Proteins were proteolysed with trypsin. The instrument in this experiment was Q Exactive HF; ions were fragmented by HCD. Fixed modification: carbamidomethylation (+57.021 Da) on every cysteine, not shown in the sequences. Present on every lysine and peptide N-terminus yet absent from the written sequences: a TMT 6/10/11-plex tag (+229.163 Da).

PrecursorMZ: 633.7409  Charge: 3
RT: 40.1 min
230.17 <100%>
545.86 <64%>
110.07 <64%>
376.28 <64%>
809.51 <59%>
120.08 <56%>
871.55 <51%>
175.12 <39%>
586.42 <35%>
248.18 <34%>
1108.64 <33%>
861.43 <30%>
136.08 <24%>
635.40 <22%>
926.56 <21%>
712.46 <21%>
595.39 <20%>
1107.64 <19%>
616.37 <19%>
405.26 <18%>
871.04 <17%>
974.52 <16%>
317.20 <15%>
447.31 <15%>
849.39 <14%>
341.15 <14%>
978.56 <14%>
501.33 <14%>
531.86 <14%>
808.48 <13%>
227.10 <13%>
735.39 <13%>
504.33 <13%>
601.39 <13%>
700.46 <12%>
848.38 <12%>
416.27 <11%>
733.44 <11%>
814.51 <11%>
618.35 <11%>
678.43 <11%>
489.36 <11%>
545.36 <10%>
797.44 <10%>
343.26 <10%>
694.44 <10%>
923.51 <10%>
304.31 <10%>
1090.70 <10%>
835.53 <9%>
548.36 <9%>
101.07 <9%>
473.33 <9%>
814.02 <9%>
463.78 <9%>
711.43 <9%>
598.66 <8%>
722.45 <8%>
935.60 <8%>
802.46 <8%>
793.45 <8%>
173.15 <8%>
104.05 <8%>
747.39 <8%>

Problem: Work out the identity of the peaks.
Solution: y(2) (473.33), y(5) (712.46), y(6) (809.51), y(6) 2+ (405.26), b(1) (317.20), b(2) (416.27), b(5) (733.44), b(6) (1090.70), b(6) 2+ (545.86), b(9) 2+ (678.43), int PPAAK (694.44), immonium F (120.08), whole tag (230.17)

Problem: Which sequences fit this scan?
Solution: SVGLFKPPAAKP 99%
Probably mixed in: VM[Oxidation]AAENIPENPLK, charge 3, m/z 634.03; its peaks: y(1) (376.28), y(2) (489.36), y(3) (586.42), b(4) (618.35), y(4) (700.46), b(5) (747.39), b(6) (861.43), b(7) (974.52)